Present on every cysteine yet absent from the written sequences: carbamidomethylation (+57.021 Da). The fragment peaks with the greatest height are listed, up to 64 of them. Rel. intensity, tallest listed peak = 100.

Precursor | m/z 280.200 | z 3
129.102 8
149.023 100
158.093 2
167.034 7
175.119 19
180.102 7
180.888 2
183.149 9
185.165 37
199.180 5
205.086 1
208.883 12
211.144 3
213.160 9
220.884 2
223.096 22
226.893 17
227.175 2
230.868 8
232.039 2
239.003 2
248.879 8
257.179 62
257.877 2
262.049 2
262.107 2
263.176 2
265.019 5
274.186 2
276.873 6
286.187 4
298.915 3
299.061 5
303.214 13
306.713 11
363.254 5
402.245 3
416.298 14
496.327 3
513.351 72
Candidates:
  ILVPIKR (confidence 99%)
Mods: none
Molecular formula: C40H75N11O8
Theoretical neutral mass: 837.5800 Da
Cleavages seen: 6 of 6
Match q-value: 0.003
Protein: Electron transfer flavoprotein subunit beta (etfb, Q54YZ4)
Residues: 5-11
Protein's organism: Dictyostelium discoideum
Measured neutral mass: 837.578 Da
Assigned peaks:
129.102 8 unknown
149.023 100 unknown
158.093 2 y1-NH3
167.034 7 unknown
175.119 19 y1
180.102 7 unknown
180.888 2 unknown
183.149 9 PI-CO internal
185.165 37 LV-CO internal
199.180 5 a2
205.086 1 unknown
208.883 12 unknown
211.144 3 PI internal
213.160 9 LV internal
220.884 2 unknown
223.096 22 unknown
226.893 17 unknown
227.175 2 b2
230.868 8 unknown
232.039 2 unknown
239.003 2 unknown
248.879 8 unknown
257.179 62 y4^2
257.877 2 unknown
262.049 2 unknown
262.107 2 unknown
263.176 2 unknown
265.019 5 unknown
274.186 2 unknown
276.873 6 unknown
286.187 4 y2-NH3
298.915 3 unknown
299.061 5 unknown
303.214 13 y2
306.713 11 y5^2
363.254 5 y6^2
402.245 3 unknown
416.298 14 y3
496.327 3 y4-NH3
513.351 72 y4

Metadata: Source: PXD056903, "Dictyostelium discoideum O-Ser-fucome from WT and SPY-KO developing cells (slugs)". The sample analysed here came from Dictyostelium discoideum. Sample conditions: strain: AX3; genotype: wild type; treatment: immunoprecipitation with anti-O-Ser-fucose antibody; extract: anti-FOS immunoprecipitate. Cleavage enzyme: trypsin. Spectra from Q Exactive Plus, fragmentation method HCD.